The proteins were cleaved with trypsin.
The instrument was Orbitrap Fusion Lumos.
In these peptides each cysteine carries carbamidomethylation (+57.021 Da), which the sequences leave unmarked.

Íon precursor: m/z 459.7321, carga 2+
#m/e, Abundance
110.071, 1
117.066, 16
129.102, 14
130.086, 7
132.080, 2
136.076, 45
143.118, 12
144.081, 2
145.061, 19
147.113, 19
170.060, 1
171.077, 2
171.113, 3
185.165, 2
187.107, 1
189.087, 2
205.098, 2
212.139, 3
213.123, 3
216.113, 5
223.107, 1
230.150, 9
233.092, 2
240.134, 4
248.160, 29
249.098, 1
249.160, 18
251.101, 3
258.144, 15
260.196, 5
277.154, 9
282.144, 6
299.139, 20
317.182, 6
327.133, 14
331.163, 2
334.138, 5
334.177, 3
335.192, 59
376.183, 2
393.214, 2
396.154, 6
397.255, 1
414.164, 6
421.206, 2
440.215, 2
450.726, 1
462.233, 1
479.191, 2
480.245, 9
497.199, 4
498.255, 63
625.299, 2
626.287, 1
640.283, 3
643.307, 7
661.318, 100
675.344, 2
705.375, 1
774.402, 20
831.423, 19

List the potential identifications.
  SGLYYSTK - high, 99%

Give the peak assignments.
117.066 a2; 129.102 y1-H2O; 130.086 y1-NH3; 136.076 imm Y; 143.118 GL-CO internal; 145.061 b2; 147.113 y1; 171.077 ST-H2O internal; 171.113 GL internal; 189.087 ST internal; 223.107 YS-CO internal; 230.150 a3; 233.092 YS-H2O internal; 240.134 b3-H2O; 248.160 y2; 249.160 LY-CO internal; 251.101 YS internal; 258.144 b3; 277.154 LY internal; 299.139 YY-CO internal; 317.182 y3-H2O; 327.133 YY internal; 331.163 y5++; 334.177 GLY internal; 335.192 y3; 393.214 a4; 396.154 YYS-H2O internal; 414.164 YYS internal; 421.206 b4; 440.215 LYY internal; 450.726 p-H2O++; 480.245 y4-H2O; 498.255 y4; 643.307 y5-H2O; 661.318 y5; 774.402 y6; 831.423 y7

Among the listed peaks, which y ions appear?
y1, y2, y3, y4, y5, y6 and y7.

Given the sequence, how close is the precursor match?
The m/z calculates to 459.7320, so the error is +0.2 ppm.

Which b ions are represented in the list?
b2, b3 and b4.